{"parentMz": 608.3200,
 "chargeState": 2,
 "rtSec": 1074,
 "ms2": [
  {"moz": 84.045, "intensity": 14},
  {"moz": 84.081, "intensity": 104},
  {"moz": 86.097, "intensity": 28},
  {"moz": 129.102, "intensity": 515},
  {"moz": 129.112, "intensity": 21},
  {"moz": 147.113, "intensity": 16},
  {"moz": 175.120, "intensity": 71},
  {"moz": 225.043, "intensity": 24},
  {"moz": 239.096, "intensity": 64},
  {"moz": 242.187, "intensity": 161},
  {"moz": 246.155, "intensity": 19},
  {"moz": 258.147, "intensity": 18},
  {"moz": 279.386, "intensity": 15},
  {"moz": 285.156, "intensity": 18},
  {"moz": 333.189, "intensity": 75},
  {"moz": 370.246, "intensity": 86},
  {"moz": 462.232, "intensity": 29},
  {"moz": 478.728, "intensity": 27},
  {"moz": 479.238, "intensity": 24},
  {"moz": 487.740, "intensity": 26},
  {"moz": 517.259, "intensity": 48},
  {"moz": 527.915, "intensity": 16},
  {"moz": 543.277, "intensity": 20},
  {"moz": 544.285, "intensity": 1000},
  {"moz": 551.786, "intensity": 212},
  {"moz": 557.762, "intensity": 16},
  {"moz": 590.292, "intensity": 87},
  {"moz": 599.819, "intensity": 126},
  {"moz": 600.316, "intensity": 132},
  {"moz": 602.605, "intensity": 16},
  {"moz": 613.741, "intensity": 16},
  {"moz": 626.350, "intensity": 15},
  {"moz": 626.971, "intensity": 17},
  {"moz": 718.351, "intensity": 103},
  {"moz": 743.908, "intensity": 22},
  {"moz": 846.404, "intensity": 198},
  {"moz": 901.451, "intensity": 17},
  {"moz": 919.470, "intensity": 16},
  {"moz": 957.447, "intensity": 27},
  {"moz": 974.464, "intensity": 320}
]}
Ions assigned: 175.120 = y1, 246.155 = y2, 333.189 = y3, 462.232 = y4, 590.292 = y5, 718.351 = y6, 846.404 = y7, 974.464 = y8, 487.740 = y8++, 551.786 = y9++, 242.187 = b2, 370.246 = b3, 957.447 = y8-NH3, 478.728 = y8-H2O++, 543.277 = y9-NH3++, 599.819 = precursor-NH3++, 84.045 = imm E-H2O, 84.081 = imm K-NH3, 86.097 = imm L/I, 129.112 = imm R, 600.316 = precursor-NH3++ 13C
Assignment: LKQQQQESAR, 90%
Modifications: none
Monoisotopic mass: 1214.6367 Da
Error: -9.3 ppm
Source protein: Pre-mRNA-splicing regulator WTAP (WTAP, Q15007)
Protein positions: 62-71
Observed mass: 1214.625 Da
Order taken from the database: none

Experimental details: Sample: Homo sapiens. Recorded for this sample: material: glioblastoma cell line cells. Fragmentation: HCD.